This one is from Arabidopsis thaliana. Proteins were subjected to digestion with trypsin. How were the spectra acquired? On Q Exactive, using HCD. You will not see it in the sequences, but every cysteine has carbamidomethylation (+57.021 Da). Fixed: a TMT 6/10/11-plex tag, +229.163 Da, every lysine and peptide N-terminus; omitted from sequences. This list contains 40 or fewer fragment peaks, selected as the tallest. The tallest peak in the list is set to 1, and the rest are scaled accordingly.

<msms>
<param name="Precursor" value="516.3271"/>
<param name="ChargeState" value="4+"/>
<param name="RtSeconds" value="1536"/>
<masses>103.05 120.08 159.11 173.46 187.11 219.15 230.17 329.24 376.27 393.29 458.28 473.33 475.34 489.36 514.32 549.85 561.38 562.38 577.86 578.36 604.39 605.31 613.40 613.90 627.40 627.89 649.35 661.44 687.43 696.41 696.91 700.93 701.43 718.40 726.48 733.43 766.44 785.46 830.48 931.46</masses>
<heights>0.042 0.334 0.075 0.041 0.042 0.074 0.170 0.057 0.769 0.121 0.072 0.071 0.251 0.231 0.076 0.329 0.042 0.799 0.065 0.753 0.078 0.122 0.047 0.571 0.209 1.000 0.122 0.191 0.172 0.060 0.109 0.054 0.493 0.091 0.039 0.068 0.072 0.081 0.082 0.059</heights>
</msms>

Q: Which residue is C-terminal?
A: Lysine, symbol K.

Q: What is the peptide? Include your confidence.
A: VVKPTDGVFVSVK, confident

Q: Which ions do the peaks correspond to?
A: 376.27 [y1] | 475.34 [y2] | 562.38 [y3] | 661.44 [y4] | 329.24 [b1] | 393.29 [b3 2+] | 549.85 [b6 2+] | 578.36 [b7 2+] | 627.89 [b8 2+] | 701.43 [b9 2+] | 159.11 [int(VS-CO)] | 187.11 [int(VS)] | 120.08 [F immonium] | 230.17 [tag ion]